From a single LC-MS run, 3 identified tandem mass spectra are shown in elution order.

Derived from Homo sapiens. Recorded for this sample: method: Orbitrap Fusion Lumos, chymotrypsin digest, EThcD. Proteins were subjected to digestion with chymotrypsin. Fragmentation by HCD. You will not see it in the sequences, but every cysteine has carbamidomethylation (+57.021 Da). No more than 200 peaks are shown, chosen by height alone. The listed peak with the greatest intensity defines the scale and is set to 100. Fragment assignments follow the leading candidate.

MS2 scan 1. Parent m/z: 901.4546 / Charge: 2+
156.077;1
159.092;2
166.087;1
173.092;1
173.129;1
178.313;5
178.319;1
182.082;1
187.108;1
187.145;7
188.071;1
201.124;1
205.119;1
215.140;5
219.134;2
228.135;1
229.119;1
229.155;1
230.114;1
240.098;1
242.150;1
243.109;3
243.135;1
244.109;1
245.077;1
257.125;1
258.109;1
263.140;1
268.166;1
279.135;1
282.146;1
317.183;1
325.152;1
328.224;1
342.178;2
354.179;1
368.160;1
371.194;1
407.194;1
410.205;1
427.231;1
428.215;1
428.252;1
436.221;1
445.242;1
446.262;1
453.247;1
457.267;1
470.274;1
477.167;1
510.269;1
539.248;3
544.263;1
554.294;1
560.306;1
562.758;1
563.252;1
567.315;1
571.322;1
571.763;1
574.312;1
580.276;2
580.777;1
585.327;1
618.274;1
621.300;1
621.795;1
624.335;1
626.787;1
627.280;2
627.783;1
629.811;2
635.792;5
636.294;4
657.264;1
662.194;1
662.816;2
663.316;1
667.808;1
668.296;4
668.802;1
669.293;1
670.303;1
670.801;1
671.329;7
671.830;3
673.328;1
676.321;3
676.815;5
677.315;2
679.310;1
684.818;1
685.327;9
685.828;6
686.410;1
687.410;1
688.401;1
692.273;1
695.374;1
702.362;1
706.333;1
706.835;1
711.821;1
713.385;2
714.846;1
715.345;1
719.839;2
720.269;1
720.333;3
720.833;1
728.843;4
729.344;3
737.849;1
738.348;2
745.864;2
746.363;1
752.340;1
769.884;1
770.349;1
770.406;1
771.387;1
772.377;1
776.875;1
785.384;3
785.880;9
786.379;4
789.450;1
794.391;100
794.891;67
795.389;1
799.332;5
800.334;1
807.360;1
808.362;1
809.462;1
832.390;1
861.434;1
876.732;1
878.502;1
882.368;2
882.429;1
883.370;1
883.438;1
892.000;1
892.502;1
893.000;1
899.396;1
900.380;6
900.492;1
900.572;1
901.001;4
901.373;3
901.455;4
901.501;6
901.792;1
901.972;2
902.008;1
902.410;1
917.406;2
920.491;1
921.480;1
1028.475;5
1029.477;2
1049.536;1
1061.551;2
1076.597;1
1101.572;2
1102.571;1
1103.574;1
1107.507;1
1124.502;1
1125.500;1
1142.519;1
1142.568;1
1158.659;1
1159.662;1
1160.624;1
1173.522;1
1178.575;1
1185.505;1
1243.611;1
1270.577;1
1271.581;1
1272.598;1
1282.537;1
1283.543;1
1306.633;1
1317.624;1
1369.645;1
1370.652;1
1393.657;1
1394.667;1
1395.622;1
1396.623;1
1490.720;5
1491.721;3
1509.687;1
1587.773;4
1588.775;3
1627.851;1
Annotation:
y(2) +SL	219.134
y(4) +QV	446.262
y(5) +N	560.306
y(6) +K	688.401
y(7) +T	789.450
y(8) +M	920.491
y(9) +E	1049.536
y(10) +E	1178.575
y(11) +Q	1306.633
y(12) +S	1393.657
y(13) +P	1490.720
y(13)²⁺	745.864
y(14) +P	1587.773
y(14)²⁺	794.391
b(2) +TL	215.140
b(6)	624.335
b(8) +EE	882.429
y(2)-H2O	201.124
y(4)-H2O	428.252
y(14)-H2O²⁺	785.384
y(14)-NH3²⁺	785.880
a(2)	187.145
parent²⁺	901.455
int(VS)	187.108
int(QV)	228.135
int(QE-CO)	230.114
int(QE-H2O)	240.098
int(NQ)	243.109
int(QE)	258.109
int(PPS)	282.146
int(NQV)	342.178
int(PPSQ)	410.205
int(KNQV)	470.274
int(PPSQE)	539.248
y(13)²⁺ M+1	746.363
y(14)-NH3²⁺ M+1	786.379
y(14)²⁺ M+1	794.891
y(14)²⁺ M+2	795.389
y(12) M+1	1394.667
y(13) M+1	1491.721
y(14) M+1	1588.775
Candidate: TLPPSQEEMTKNQVSL
Match confidence: firm, 99%
Modified residues: none | Chemical formula: C76H128N20O28S

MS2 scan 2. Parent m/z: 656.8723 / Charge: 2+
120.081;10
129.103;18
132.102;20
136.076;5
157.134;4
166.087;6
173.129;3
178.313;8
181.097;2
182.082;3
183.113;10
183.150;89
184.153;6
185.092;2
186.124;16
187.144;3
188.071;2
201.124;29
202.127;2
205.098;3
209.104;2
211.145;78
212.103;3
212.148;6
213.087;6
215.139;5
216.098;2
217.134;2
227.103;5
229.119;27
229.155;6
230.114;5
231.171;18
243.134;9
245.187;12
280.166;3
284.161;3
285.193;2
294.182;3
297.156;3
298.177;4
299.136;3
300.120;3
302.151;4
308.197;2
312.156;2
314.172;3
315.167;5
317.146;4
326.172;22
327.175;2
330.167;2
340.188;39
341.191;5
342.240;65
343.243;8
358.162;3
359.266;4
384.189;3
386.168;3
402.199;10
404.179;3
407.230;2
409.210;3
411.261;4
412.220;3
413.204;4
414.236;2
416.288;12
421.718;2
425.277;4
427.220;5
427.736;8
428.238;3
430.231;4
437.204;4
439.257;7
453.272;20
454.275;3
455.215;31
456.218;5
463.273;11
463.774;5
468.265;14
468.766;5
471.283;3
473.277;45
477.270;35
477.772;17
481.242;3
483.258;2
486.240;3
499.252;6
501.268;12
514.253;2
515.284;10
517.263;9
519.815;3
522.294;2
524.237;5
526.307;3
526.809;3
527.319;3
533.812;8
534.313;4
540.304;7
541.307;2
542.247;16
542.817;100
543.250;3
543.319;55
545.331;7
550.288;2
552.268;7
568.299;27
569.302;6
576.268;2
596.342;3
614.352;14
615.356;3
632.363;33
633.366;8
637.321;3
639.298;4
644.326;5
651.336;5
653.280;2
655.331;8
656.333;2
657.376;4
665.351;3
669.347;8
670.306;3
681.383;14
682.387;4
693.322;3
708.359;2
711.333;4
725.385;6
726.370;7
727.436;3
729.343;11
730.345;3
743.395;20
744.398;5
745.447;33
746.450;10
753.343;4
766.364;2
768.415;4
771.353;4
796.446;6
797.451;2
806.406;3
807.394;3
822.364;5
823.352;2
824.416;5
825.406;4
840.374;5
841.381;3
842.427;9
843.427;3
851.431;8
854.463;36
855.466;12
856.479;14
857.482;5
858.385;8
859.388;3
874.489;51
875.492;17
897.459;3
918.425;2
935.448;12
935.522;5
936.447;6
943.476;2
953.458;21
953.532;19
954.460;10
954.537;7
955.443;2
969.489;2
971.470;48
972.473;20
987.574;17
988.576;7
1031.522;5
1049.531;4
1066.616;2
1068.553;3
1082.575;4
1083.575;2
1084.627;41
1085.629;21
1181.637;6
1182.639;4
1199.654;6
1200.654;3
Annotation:
y(1) +L	132.102
y(2) +V	231.171
y(3) +K	359.266
y(4) +G	416.288
y(5) +E	545.331
y(6) +S	632.363
y(7) +L	745.447
y(8) +E	874.489
y(9) +L	987.574
y(10) +P	1084.627
y(10)²⁺	542.817
y(11) +D	1199.654
b(2) +LD	229.119
b(3) +P	326.172
b(4) +L	439.257
b(5) +E	568.299
b(6) +L	681.383
b(7) +S	768.415
b(8) +E	897.459
b(10) +GK	1082.575
b(11) +V	1181.637
y(3)-NH3	342.240
y(5)-H2O	527.319
y(6)-H2O	614.352
y(7)-H2O	727.436
y(8)-H2O	856.479
y(10)-H2O	1066.616
y(10)-H2O²⁺	533.812
b(5)-H2O	550.288
a(2)	201.124
a(3)	298.177
a(4)	411.261
a(5)	540.304
int(GKV)	285.193
int(EGK-H2O)	297.156
int(ELS-H2O)	312.156
int(EGK)	315.167
int(ELS)	330.167
int(PLE)	340.188
int(SEGK)	402.199
int(EGKV)	414.236
int(PLEL)	453.272
int(DPLE)	455.215
int(PLELSE)	669.347
a(2) M+1	202.127
b(3) M+1	327.175
int(PLE) M+1	341.191
y(3)-NH3 M+1	343.243
int(PLEL) M+1	454.275
int(DPLE) M+1	456.218
y(10)-H2O²⁺ M+1	534.313
a(5) M+1	541.307
y(10)²⁺ M+1	543.319
b(5) M+1	569.302
y(6)-H2O M+1	615.356
y(6) M+1	633.366
b(6) M+1	682.387
y(7) M+1	746.450
y(8)-H2O M+1	857.482
y(8) M+1	875.492
y(9) M+1	988.576
b(10) M+1	1083.575
y(10) M+1	1085.629
b(11) M+1	1182.639
y(11) M+1	1200.654
Candidate: LDPLELSEGKVL
Match confidence: firm, 99%
Modified residues: none | Chemical formula: C59H101N13O20

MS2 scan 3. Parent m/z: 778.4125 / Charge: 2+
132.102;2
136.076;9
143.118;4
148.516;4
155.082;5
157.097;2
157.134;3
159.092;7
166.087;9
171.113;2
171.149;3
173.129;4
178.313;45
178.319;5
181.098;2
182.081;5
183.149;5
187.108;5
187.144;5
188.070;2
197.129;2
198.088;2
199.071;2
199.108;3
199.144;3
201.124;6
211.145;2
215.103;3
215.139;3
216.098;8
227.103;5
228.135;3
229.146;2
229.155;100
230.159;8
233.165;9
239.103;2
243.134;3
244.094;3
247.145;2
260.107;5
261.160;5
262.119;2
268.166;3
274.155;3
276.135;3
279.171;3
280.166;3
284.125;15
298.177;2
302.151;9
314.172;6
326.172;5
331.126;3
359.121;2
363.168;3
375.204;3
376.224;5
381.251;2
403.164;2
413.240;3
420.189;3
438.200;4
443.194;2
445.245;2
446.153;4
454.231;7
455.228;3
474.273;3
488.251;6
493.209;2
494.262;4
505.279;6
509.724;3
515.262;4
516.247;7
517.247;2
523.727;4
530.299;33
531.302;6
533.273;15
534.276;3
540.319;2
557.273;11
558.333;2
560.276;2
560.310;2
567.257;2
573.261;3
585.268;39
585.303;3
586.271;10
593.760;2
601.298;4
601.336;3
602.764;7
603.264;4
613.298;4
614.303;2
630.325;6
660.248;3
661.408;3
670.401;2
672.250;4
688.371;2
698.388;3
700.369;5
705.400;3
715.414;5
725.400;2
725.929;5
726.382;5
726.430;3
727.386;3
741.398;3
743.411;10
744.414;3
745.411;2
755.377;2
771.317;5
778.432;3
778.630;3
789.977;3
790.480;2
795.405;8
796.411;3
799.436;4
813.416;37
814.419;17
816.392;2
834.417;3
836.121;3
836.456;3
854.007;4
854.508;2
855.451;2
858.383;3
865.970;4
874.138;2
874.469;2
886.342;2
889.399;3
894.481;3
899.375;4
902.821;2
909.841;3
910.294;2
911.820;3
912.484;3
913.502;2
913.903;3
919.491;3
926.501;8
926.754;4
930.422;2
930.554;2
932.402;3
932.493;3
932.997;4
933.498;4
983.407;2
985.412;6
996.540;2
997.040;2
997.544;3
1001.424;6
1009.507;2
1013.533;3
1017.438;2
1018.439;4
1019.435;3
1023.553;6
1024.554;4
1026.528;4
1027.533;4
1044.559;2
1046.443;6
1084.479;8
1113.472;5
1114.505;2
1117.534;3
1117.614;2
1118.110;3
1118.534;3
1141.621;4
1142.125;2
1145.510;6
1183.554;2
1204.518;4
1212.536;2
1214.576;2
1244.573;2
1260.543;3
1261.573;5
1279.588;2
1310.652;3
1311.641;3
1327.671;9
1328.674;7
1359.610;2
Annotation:
y(1) +L	132.102
y(2) +P	229.155
y(3) +F	376.224
y(5) +PG	530.299
y(8) +PGE	813.416
y(9) +I	926.501
y(10) +P	1023.553
b(2) +GI	171.113
b(5) +TNF	533.273
b(6) +P	630.325
b(7) +I	743.411
b(10) +PGE	1026.528
b(13) +PGF	1327.671
y(2)-H2O	211.145
y(8)-H2O	795.405
b(5)-H2O	515.262
b(5)-NH3	516.247
b(6)-NH3	613.298
b(7)-H2O	725.400
b(7)-NH3	726.382
b(10)-NH3	1009.507
b(13)-NH3	1310.652
a(2)	143.118
a(5)	505.279
a(7)	715.414
int(IPG)	268.166
int(PGE)	284.125
int(PGF)	302.151
int(TNF)	363.168
int(PGEPG)	438.200
int(PIPGE)	494.262
int(PGEPGF)	585.268
y(2) M+1	230.159
b(5)-NH3 M+1	517.247
y(5) M+1	531.302
b(5) M+1	534.276
int(PGEPGF) M+1	586.271
b(6)-NH3 M+1	614.303
b(7)-NH3 M+1	727.386
b(7) M+1	744.414
b(7) M+2	745.411
y(8)-H2O M+1	796.411
y(8) M+1	814.419
y(10) M+1	1024.554
b(10) M+1	1027.533
b(13) M+1	1328.674
Candidate: GITNFPIPGEPGFPL
Match confidence: good, 90%
Modified residues: none | Chemical formula: C75H110N16O20